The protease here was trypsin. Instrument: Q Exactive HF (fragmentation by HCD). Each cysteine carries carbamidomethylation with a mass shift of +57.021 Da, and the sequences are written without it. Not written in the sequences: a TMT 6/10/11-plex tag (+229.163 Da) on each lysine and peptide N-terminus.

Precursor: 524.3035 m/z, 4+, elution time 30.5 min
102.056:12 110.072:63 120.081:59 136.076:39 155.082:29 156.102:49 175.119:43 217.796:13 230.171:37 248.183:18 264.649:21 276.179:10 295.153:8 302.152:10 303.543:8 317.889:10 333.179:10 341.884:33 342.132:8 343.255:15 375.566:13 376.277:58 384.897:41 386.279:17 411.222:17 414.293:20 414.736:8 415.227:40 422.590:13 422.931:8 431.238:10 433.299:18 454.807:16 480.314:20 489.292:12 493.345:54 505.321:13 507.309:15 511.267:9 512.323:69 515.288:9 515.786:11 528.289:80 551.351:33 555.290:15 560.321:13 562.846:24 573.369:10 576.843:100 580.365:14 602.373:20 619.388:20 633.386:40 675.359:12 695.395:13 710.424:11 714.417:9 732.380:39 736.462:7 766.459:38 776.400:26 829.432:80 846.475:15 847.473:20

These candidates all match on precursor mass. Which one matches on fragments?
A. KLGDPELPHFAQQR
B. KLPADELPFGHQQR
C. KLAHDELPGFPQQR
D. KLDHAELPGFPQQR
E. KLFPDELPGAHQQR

KLAHDELPGFPQQR, labeled C.

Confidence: very high
Annotated peaks:
immonium E 102.056
immonium H 110.072
immonium F 120.081
int. PG 155.082
y1 175.119
cleaved tag 230.171
y4(2+) 264.649
int. PGF 302.152
b4(3+) 303.543
b5(3+) 341.884
b6(3+) 384.897
b3(2+) 386.279
b7(3+) 422.590
y3 431.238
b4(2+) 454.807
y4-NH3 511.267
b5(2+) 512.323
y4 528.289
b6(2+) 576.843
b7(2+) 633.386
y5 675.359
b9(2+) 710.424
y6 732.380
y7 829.432